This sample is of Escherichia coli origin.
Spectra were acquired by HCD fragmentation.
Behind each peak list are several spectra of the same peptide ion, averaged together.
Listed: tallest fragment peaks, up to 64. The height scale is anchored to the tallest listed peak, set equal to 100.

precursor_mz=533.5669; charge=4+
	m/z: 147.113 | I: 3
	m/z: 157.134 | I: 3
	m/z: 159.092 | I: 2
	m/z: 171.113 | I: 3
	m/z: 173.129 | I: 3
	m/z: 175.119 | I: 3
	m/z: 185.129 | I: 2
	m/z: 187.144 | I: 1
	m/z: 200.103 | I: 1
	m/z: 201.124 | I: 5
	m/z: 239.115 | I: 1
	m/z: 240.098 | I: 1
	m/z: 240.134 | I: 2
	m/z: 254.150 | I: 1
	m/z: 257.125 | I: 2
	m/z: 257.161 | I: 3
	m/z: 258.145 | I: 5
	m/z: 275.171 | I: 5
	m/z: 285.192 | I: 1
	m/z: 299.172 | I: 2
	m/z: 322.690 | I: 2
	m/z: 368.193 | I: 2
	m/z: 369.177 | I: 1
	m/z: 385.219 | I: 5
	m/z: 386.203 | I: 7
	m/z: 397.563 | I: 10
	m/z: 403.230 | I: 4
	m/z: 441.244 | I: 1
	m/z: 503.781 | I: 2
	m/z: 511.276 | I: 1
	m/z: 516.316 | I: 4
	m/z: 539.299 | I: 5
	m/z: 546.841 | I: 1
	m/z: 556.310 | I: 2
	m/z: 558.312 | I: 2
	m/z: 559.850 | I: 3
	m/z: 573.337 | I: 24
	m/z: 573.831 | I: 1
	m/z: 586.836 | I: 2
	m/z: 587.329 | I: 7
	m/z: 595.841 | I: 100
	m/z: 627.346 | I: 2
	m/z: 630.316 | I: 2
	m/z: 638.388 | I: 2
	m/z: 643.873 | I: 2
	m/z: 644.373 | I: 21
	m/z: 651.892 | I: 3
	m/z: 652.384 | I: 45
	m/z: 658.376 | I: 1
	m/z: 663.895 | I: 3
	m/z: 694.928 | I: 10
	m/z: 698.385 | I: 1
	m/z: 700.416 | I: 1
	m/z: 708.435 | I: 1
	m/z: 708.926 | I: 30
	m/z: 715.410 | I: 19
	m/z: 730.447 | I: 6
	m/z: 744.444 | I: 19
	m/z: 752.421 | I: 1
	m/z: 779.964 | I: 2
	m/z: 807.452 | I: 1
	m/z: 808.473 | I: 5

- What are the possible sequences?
  IANRIHRLTDILAAGLQQK (high, 99%)

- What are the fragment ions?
  147.11: y1 +K | 275.17: y2 +Q | 403.23: y3 +Q | 516.32: y4 +L | 573.34: y5 +G | 644.37: y6 +A | 322.69: y6 2+ | 715.41: y7 +A | 185.13: b2 +IA | 299.17: b3 +N | 595.84: b10 2+ | 397.56: b10 3+ | 652.38: b11 2+ +I | 708.93: b12 2+ +L | 744.44: b13 2+ +A | 779.96: b14 2+ +A | 808.47: b15 2+ +G | 257.16: y2-H2O | 258.15: y2-NH3 | 385.22: y3-H2O | 386.20: y3-NH3 | 556.31: y5-NH3 | 627.35: y6-NH3 | 698.39: y7-NH3 | 586.84: b10-H2O 2+ | 587.33: b10-NH3 2+ | 643.87: b11-NH3 2+ | 700.42: b12-NH3 2+ | 157.13: a2 | 171.11: int GL | 200.10: int AAG | 257.13: int QQ